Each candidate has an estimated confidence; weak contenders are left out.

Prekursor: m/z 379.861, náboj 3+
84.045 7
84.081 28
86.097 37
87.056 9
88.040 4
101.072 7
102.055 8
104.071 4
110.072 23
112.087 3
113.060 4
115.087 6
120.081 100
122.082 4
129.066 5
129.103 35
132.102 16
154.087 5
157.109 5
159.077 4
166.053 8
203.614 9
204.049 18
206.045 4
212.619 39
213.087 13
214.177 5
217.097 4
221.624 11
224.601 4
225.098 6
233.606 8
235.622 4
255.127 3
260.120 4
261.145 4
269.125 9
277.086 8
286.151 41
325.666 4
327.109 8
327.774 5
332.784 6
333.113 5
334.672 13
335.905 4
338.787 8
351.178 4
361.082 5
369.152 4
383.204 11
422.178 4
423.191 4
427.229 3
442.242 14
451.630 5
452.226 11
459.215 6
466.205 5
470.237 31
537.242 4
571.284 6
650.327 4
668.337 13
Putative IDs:
  REPSPGSHSAL: 99%
Modifications: none | Chemical formula: C47H76N16O17 | Calculated monoisotopic mass: 1136.5574 Da | Explained intensity: 40%
Assignments:
84.045 7 (E-H2O immonium)
84.081 28 (?)
86.097 37 (L/I immonium)
87.056 9 (?)
88.040 4 (?)
101.072 7 (?)
102.055 8 (E immonium)
104.071 4 (?)
110.072 23 (H immonium)
112.087 3 (R-NH3 immonium)
113.060 4 (?)
115.087 6 (?)
120.081 100 (?)
122.082 4 (?)
129.066 5 (?)
129.103 35 (?)
132.102 16 (y1)
154.087 5 (?)
157.109 5 (?)
159.077 4 (?)
166.053 8 (?)
203.614 9 (?)
204.049 18 (?)
206.045 4 (?)
212.619 39 (?)
213.087 13 (?)
214.177 5 (?)
217.097 4 (?)
221.624 11 (?)
224.601 4 (?)
225.098 6 (?)
233.606 8 (?)
235.622 4 (b4(2+))
255.127 3 (?)
260.120 4 (?)
261.145 4 (?)
269.125 9 (b2-NH3)
277.086 8 (?)
286.151 41 (b2)
325.666 4 (y7-H2O(2+))
327.109 8 (?)
327.774 5 (?)
332.784 6 (?)
333.113 5 (?)
334.672 13 (y7(2+))
335.905 4 (?)
338.787 8 (?)
351.178 4 (?)
361.082 5 (?)
369.152 4 (int GSHS)
383.204 11 (b3)
422.178 4 (?)
423.191 4 (?)
427.229 3 (y4)
442.242 14 (a4)
451.630 5 (?)
452.226 11 (b4-H2O)
459.215 6 (b9-H2O(2+))
466.205 5 (int PGSHS)
470.237 31 (b4)
537.242 4 (int PGSHSA)
571.284 6 (y6)
650.327 4 (y7-H2O)
668.337 13 (y7)

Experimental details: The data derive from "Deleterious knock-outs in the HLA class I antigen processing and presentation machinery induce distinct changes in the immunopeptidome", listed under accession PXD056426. The sample is from Homo sapiens. The study examines how knocking out single genes of the HLA class I antigen processing and presentation machinery (B2M, TAP1, TAP2, TAPBP, IRF2, PDIA3, ERAP1, GANAB, SPPL3, CANX, CALR) in isogenic HAP1 cells changes the presented immunopeptidome compared with wild type cells. Three biological replicates per clone were immunoprecipitated for HLA-I peptides and measured by DDA and DIA, alongside shotgun proteomics. Recorded for this sample: strain: HAP1; material: cultured cells; extract: HLA class I immunopeptides (W6/32 immunoprecipitation). The peptides under study were measured in the absence of a protease digestion step. Acquired on Q Exactive HF with HCD.